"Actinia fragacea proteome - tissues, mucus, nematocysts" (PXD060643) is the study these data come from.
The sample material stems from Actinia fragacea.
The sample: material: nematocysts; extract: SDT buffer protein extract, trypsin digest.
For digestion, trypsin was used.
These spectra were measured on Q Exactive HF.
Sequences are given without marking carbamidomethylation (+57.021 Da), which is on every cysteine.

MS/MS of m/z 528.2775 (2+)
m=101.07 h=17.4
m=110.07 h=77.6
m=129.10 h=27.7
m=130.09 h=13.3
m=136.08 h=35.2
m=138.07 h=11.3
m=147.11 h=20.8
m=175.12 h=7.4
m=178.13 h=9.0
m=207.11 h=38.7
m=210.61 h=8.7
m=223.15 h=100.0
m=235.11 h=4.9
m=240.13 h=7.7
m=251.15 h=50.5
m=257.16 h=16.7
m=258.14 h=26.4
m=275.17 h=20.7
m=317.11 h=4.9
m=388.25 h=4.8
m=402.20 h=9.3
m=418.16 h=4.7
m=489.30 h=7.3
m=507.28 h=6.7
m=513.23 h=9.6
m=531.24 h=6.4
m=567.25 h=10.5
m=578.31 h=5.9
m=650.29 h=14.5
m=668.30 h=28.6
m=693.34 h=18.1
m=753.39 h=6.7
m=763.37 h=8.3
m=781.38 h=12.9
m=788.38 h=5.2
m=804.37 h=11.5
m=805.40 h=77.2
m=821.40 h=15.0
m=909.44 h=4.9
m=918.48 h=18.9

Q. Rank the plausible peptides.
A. {"HIGGSDTIQK": 0.99}

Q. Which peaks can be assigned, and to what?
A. 101.07 [imm. Q]; 110.07 [imm. H]; 129.10 [y1-H2O+]; 130.09 [y1-NH3+]; 147.11 [y1+]; 223.15 [a2+]; 251.15 [b2+]; 257.16 [y2-H2O+]; 258.14 [y2-NH3+]; 275.17 [y2+]; 317.11 [int. GGSD]; 388.25 [y3+]; 489.30 [y4+]; 567.25 [b6+]; 650.29 [b7-H2O+]; 668.30 [b7+]; 753.39 [a8+]; 763.37 [b8-H2O+]; 781.38 [b8+]; 788.38 [y8-NH3+]; 805.40 [y8+]; 909.44 [b9+]; 918.48 [y9+]
Probably mixed in: AYQDASTATK, 2+, precursor 528.25. Ions: 235.11 [b2+]; 507.28 [y5+]; 578.31 [y6+]; 693.34 [y7+]; 821.40 [y8+]